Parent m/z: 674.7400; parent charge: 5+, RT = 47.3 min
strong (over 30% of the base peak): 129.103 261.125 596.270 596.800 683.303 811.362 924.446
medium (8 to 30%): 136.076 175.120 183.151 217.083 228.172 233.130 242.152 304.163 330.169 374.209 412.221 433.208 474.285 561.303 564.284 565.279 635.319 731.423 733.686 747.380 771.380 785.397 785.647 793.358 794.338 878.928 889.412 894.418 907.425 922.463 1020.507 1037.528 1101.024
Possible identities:
- (ac)-TPTHQPPKPGSPGRPAC(cam)PLSNLLLQSYEER | high
Theoretical neutral mass: 3368.6936 Da; Mass error: -8.9 ppm; Backbone bonds with an ion: 8 of 29
Matched peaks: 175.120 is y1 +R, 304.163 is y2 +E, 433.208 is y3 +E, 596.270 is y4 +Y, 683.303 is y5 +S, 811.362 is y6 +Q, 924.446 is y7 +L, 1037.528 is y8 +L, 793.358 is y6-H2O, 794.338 is y6-NH3, 907.425 is y7-NH3, 1020.507 is y8-NH3, 242.152 is int(LQ), 412.221 is int(PLSN), 136.076 is Y immonium

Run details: The sample was prepared from Homo sapiens. The proteins had been digested by trypsin. Fragmentation type: HCD.